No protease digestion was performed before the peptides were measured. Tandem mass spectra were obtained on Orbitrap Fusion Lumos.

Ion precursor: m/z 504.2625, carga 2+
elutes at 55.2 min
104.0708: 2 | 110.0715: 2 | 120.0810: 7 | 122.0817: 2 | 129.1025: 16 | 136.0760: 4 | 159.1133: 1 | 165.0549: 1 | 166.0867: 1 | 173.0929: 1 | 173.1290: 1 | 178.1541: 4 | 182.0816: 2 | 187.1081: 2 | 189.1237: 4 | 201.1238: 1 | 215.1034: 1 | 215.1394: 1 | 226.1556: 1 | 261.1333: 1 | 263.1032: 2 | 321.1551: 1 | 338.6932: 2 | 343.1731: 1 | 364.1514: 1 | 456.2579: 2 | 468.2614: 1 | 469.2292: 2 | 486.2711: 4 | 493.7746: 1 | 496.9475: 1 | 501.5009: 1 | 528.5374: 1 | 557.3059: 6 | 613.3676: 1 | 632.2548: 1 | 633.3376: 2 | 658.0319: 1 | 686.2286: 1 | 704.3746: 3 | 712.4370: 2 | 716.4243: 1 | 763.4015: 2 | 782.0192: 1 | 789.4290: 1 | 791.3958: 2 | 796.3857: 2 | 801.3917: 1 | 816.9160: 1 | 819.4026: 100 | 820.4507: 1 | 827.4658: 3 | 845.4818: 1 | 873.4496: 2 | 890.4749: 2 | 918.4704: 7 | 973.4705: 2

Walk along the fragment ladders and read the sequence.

Precursor neutral mass is 1006.510 Da (m/z 504.2625, charge state 2+).

Reading from the N-terminal end, the b series starts at a proton (1.007):
b? 343.1731: +342.1658 = a gap consistent with R + W
b? 456.2579: +113.0848 = L/I
b? 557.3059: +101.0480 = T
b? 704.3746: +147.0687 = F
b? 819.4026: +115.0280 = D
b? 918.4704: +99.0678 = V
Last b -> MH+ - H2O (whole peptide): 71.04 = A

These steps get as far as [342.1658 Da]LTFDVA, leaving the gaps open. I and L are not distinguished.

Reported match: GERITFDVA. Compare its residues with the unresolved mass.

The gap of 342.1658 is GER, calculated 342.165.
The whole peptide comes to 1006.508 Da, against 1006.510 measured.

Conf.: very strong, 99%
What each peak is:
189.1237 → y_2
343.1731 → b_3
456.2579 → b_4
557.3059 → b_5
704.3746 → b_6
819.4026 → b_7
918.4704 → b_8
801.3917 → b_7-H2O
890.4749 → a_8
187.1081 → int(DV-CO)
215.1034 → int(DV)
215.1394 → int(IT)
263.1032 → int(FD)
364.1514 → int(TFD)
120.0810 → imm. F